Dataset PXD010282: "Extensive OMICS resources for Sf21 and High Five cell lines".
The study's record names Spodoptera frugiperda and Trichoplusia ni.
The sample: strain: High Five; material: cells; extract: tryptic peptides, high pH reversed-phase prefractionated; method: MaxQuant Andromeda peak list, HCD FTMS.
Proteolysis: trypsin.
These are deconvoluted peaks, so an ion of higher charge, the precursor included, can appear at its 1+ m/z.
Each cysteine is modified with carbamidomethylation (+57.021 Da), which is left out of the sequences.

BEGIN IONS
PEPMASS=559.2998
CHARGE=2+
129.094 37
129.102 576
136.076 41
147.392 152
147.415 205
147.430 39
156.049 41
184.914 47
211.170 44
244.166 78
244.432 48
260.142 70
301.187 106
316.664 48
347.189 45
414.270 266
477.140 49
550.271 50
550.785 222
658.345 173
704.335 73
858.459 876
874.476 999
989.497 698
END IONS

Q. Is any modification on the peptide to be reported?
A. Modifications to report: none.

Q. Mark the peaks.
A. y2 +PK (244.166) | y3 +G (301.187) | y4 +L (414.270) | y6 +ED (658.345) | y8 +TV (858.459) | y9 +M (989.497) | b2 +KM (260.142) | b6 (704.335) | y1-18 (129.102) | p-17(2+) (550.785)

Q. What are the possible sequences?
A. KMTVEDLGPK 99%

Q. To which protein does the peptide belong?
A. Uncharacterized protein LOC113498092 (LOC113498092, A0A7E5W1K9, Trichoplusia ni), residues 424 to 433 (shared; other genes: 1).

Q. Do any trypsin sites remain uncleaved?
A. The missed-cleavage count is 1, with no cut after K1.

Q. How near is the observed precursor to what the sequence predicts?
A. Against the calculated m/z of 559.2997, the error is +0.1 ppm.

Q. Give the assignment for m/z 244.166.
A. m/z 244.166, ion y2, the last 2 residues (PK), charge 1+.